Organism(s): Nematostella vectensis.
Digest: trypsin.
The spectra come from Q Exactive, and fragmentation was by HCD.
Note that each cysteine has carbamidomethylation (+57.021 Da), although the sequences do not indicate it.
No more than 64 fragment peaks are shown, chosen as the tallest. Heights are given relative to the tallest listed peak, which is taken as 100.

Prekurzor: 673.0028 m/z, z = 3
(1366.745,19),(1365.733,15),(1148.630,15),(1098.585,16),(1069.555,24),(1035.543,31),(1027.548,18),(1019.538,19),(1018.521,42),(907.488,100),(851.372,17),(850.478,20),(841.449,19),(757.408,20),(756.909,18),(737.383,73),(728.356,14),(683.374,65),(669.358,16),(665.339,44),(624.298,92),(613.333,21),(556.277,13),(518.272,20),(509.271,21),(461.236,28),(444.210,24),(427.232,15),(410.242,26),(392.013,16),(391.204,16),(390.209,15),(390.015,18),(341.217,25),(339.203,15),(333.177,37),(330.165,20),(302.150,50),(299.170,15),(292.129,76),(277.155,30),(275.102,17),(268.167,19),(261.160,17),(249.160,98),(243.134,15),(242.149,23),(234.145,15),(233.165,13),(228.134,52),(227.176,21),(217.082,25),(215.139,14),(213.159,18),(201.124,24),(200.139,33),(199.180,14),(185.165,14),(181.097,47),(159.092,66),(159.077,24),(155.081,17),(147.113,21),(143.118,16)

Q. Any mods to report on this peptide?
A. Negative.

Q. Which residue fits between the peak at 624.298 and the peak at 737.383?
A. The interval measures 113.085 and matches leucine or isoleucine (L/I), residue mass 113.084.

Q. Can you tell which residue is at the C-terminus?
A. Lysine, K.

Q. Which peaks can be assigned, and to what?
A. 147.11 = y(1), 333.18 = y(3), 461.24 = y(4), 624.30 = y(5), 737.38 = y(6), 907.49 = y(8), 1035.54 = y(9), 518.27 = y(9)(2+), 1148.63 = y(10), 159.08 = b(2), 444.21 = y(4)-17, 1018.52 = y(9)-17, 509.27 = y(9)-18(2+), 299.17 = int. LQG, 330.17 = int. SEL

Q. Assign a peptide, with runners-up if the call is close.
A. GTMSYSELLQGLLYQGEK - 0.99

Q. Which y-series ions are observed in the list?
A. y1, y3, y4, y5, y6, y8, y9 and y10.

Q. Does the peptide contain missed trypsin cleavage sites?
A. No.

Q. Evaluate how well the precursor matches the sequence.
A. Calc. m/z 673.0031, error -0.4 ppm.